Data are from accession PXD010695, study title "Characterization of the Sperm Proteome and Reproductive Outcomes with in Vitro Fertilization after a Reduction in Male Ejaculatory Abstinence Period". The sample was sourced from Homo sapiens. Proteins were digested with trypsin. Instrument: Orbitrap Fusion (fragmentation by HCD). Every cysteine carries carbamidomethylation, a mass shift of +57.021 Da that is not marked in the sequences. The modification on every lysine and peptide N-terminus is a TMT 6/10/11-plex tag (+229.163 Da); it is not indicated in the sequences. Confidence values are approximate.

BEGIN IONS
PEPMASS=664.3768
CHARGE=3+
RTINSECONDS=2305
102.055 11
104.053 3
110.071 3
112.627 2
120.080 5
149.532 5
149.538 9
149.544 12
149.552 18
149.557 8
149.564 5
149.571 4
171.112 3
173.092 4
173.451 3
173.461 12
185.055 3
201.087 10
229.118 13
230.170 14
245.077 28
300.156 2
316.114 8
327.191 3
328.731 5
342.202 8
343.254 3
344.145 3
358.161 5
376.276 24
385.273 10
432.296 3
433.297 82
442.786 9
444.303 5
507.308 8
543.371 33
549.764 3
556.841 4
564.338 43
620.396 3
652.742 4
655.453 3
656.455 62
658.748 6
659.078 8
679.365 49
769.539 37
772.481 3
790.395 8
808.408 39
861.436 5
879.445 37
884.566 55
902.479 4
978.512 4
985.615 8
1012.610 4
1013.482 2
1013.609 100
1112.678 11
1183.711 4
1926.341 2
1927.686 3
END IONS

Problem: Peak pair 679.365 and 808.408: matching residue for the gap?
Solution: The distance between the peaks is 129.043, which fits the residue mass of glutamate (E), 129.043.

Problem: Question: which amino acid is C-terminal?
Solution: K, that is, lysine.

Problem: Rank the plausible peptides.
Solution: ITVLLDEVAEDMGK (0.99)

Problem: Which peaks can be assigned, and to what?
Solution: b7 (1013.61), y2 (433.30), b4 (656.46), b6 (884.57), y4 (679.37), y3 (564.34), y5 (808.41), b5 (769.54), y6 (879.45), b3 (543.37), int DE (245.08), y1 (376.28), tag ion (230.17), int LD (229.12), b8 (1112.68), imm. E (102.06), int AE (201.09), a7 (985.62), y5-H2O (790.40), int LLD (342.20), int AED (316.11), int LDE (358.16), y6-H2O (861.44), b2 (444.30), y7 (978.51), int AE-CO (173.09), b9 (1183.71), int VA (171.11), b1 (343.25), int DEV (344.15), imm. M (104.05), int EVA (300.16)

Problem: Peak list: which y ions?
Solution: y1, y2, y3, y4, y5, y6 and y7.

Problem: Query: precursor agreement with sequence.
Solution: m/z calculated: 664.3760. Resulting error: +1.2 ppm.

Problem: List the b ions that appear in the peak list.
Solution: b1, b2, b3, b4, b5, b6, b7, b8 and b9.

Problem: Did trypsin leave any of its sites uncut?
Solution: No.